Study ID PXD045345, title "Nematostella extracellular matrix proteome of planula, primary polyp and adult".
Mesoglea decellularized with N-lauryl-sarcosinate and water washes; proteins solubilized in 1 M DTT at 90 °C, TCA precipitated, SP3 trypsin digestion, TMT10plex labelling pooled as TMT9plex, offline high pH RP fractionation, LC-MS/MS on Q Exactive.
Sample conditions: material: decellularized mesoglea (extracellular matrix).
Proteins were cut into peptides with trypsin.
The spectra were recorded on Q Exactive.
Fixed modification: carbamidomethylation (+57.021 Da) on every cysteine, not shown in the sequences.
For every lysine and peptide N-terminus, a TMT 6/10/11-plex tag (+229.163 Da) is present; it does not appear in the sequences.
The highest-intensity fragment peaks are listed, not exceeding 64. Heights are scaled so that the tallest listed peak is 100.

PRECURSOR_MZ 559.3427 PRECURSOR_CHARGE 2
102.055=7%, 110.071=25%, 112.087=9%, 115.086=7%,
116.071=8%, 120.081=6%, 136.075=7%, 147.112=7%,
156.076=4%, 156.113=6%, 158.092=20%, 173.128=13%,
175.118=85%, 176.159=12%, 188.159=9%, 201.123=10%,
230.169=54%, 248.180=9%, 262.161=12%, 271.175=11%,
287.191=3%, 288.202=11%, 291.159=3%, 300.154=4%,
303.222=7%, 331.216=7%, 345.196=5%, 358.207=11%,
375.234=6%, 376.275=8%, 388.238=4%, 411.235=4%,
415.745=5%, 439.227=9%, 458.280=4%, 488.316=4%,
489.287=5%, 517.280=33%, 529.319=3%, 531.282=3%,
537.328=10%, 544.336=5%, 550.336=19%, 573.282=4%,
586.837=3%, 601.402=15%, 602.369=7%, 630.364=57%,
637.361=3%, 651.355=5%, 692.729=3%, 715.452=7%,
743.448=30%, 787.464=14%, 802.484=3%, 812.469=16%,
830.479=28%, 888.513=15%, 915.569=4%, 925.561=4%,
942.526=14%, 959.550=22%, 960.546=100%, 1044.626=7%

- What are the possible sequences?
  TGELISLR
Est. probability: 99%

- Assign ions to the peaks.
  m/z 175.118: y(1)
m/z 630.364: b(4)
m/z 230.169: tag ion
m/z 517.280: b(3)
m/z 743.448: b(5)
m/z 830.479: b(6)
m/z 158.092: y(1)-NH3
m/z 550.336: precursor-H2O^2
m/z 812.469: b(6)-H2O
m/z 601.402: y(5)
m/z 787.464: y(7)
m/z 173.128: internal IS-CO
m/z 288.202: y(2)
m/z 271.175: y(2)-NH3
m/z 358.207: y(3)-NH3
m/z 201.123: internal IS
m/z 112.087: imm(R-NH3)
m/z 602.369: a(4)
m/z 331.216: b(1)
m/z 303.222: a(1)
m/z 715.452: a(5)
m/z 102.055: imm(E)
m/z 375.234: y(3)
m/z 489.287: a(3)
m/z 925.561: b(7)-H2O
m/z 488.316: y(4)
m/z 300.154: internal GEL
m/z 388.238: b(2)
m/z 802.484: a(6)

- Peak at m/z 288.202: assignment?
  m/z 288.202 is identified as y(2), representing the last 2 residues (LR), charge 1+.